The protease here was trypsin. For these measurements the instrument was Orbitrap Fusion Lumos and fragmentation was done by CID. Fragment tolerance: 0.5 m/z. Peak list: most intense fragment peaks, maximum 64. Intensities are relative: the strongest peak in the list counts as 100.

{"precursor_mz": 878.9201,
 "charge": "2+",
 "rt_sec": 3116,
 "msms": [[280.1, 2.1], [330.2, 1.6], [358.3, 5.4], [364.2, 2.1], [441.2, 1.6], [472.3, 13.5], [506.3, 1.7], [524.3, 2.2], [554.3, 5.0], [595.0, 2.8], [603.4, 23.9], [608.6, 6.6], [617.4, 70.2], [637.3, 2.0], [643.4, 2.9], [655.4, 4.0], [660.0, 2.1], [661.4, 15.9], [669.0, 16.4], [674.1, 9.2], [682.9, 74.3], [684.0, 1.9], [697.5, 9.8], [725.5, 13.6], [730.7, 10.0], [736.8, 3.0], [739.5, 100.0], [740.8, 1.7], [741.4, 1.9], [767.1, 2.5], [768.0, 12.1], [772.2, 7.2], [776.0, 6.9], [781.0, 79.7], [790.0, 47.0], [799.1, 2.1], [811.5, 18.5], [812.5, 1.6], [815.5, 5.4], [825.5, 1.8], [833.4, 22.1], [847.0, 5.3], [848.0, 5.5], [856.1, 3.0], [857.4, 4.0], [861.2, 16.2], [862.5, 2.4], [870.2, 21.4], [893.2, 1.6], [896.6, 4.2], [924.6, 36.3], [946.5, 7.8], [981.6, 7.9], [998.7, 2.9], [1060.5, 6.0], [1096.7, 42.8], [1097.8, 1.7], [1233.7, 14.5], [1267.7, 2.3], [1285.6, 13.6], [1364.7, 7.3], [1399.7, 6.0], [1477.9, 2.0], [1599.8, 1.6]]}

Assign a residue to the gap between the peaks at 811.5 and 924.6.
Taking the difference yields 113.1, in agreement with leucine or isoleucine (L/I), residue mass 113.1.

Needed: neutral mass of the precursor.
The expression (m/z − 1.00728) × 2 evaluates to 1755.826 Da.

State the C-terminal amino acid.
C, cysteine.

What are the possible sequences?
[TMT6plex]-QNPQNIGDHMLTC[Carbamidomethyl]
How sure: very strong, 99%
Next best: nothing close

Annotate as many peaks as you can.
b11^2+ at 739.5 | b12-H2O^2+ at 781.0 | b10^2+ at 682.9 | b9^2+ at 617.4 | b12^2+ at 790.0 | b8 at 1096.7 | b6 at 924.6 | y7 at 833.4 | prec-H2O^2+ at 870.2 | b5 at 811.5 | y5 at 661.4 | b9 at 1233.7 | y11 at 1285.6 | b2 at 472.3 | b11-H2O^2+ at 730.7 | b4 at 697.5 | b10-H2O^2+ at 674.1 | b7 at 981.6 | y8 at 946.5 | b10 at 1364.7 | y9 at 1060.5 | y12 at 1399.7 | y7-H2O at 815.5 | b1 at 358.3 | a6 at 896.6 | y10^2+ at 595.0 | y11-H2O at 1267.7 | y4 at 524.3 | y2 at 280.1 | b11 at 1477.9 | y4-H2O at 506.3 | b8 iso1 at 1097.8 | b5 iso1 at 812.5

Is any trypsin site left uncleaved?
None present.

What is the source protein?
Zinc finger protein 638 (ZNF638, Q14966), residues 1065 to 1077.

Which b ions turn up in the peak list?
b1, b2, b4, b5, b6, b7, b8, b9, b10, b11 and b12.